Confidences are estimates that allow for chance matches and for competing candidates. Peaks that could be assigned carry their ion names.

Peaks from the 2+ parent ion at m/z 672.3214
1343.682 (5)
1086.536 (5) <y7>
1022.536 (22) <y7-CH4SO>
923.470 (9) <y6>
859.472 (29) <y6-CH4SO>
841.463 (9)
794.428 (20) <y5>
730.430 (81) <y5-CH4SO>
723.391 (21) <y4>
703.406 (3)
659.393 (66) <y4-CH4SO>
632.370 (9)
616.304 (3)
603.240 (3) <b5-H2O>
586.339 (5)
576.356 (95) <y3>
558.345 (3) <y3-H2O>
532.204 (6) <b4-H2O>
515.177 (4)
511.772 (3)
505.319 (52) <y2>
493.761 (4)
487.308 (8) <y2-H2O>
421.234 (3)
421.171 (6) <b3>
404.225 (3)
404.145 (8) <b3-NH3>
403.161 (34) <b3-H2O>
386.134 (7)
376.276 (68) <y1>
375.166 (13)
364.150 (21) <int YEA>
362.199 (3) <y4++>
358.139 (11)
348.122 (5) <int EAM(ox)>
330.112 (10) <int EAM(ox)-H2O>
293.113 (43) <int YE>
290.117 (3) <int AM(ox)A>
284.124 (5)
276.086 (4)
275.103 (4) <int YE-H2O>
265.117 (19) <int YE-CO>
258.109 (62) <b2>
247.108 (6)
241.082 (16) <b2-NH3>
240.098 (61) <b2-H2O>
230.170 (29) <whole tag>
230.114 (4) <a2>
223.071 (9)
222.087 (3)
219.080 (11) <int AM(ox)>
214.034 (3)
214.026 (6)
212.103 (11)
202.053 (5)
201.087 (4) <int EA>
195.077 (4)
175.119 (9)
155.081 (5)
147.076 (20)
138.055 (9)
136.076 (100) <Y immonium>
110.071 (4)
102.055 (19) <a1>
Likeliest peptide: EQYEAM(ox)AEK(tmt)
Match confidence: very high, 99%
Modified residues: oxidation on M6 and a TMT 6/10/11-plex tag on K9
Molecular formula: C54[13C]4H91N12[15N]O21S
Calculated monoisotopic mass: 1342.6278 Da
Matched intensity: 84%
Bonds covered: 7 of 8
Source protein: Keratin, type I cytoskeletal 15 (KRT15, P19012)
Position in protein: 280-288
Taxon: Homo sapiens
Order not fixed by the main ion series: E1-Q2

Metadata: Sample: Homo sapiens. Proteolytic enzyme: trypsin. The mass spectrometer was Q Exactive HF-X. The software merged each recognised isotope cluster into one peak at charge 1.